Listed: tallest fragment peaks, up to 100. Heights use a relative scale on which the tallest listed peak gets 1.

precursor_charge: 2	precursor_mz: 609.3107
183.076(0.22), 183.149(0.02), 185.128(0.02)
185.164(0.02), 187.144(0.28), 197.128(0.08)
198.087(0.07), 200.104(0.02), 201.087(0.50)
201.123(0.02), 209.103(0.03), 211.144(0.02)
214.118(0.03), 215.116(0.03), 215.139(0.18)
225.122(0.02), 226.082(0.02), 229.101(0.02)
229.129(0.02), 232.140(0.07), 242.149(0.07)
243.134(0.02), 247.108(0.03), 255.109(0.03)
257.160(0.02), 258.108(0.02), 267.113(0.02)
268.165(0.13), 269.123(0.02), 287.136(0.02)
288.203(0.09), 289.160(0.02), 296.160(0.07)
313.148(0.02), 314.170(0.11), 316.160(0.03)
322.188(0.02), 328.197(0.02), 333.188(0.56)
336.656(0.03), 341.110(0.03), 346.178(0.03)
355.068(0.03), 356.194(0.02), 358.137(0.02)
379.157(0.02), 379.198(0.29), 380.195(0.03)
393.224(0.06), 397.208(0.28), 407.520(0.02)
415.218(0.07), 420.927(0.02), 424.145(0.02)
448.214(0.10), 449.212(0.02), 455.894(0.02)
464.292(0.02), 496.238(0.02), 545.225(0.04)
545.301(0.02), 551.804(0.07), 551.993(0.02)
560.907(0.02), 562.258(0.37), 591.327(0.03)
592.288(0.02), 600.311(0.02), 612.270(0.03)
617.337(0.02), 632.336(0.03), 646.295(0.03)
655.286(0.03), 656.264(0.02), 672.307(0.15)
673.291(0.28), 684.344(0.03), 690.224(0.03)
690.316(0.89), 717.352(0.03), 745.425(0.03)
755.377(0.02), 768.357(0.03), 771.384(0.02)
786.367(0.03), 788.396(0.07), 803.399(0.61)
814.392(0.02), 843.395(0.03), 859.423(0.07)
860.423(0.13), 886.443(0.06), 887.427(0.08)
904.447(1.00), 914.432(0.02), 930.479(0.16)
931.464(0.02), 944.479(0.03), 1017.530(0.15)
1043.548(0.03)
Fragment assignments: 232.140 [y2], 333.188 [y3], 448.214 [y4], 562.258 [y5], 690.316 [y6], 803.399 [y7], 904.447 [y8], 1017.530 [y9], 201.087 [b2], 314.170 [b3], 415.218 [b4], 215.116 [y2-NH3], 316.160 [y3-NH3], 545.225 [y5-NH3], 672.307 [y6-H2O], 673.291 [y6-NH3], 336.656 [y6-H2O^2], 786.367 [y7-NH3], 886.443 [y8-H2O], 887.427 [y8-NH3], 183.076 [b2-H2O], 296.160 [b3-H2O], 397.208 [b4-H2O], 185.128 [internal AI], 187.144 [internal IT-CO], 197.128 [internal IT-H2O], 215.139 [internal IT], 242.149 [internal IQ], 356.194 [internal IQN], 358.137 [internal QND]
Possible peptides:
1. EAITIQNDTGR: 99%
Formula: C49H84N16O20
Monoisotopic mass: 1216.6048 Da
Precursor error: +1.7 ppm
Bond coverage: 8 of 10
Protein: Heat shock 70 kDa protein (LMXM_26_1240, E9AYA3)
Location: 500-510
Taxon: Leishmania mexicana
Neutral mass: 1216.607 Da

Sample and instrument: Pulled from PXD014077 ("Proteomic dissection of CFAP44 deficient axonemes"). Species sampled: Leishmania mexicana MHOM/GT/2001/U1103. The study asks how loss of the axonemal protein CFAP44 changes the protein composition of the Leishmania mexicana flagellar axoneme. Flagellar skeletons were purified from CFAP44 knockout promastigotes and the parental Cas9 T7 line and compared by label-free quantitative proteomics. Sample details: strain: MHOM/GT/2001/U1103 Cas9 T7; material: flagellar skeletons (axonemes) of promastigotes; genotype: parental (Cas9 T7); extract: detergent- and salt-insoluble flagellar skeleton fraction. Proteolytic enzyme: trypsin. Instrument used: Q Exactive. Fragmentation used: HCD.